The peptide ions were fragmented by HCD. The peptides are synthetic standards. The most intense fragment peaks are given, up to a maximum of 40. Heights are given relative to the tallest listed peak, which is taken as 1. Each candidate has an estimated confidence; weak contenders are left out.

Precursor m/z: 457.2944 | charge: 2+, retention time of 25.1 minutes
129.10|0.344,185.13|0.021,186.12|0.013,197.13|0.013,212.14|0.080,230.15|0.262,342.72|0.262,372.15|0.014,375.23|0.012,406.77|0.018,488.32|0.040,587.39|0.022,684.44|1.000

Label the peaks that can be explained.
375.23	y3 +SIR
488.32	y4 +L
587.39	y5 +V
684.44	y6 +P
342.72	y6^2
406.77	y7^2 +K
230.15	b2 +TK
212.14	b2-18
197.13	internal PV

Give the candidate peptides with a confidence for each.
1. TKPVLSIR	99%

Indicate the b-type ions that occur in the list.
b2.

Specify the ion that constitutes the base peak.
Identity of m/z 684.44: y6 - the last 6 residues (PVLSIR), charge 1+.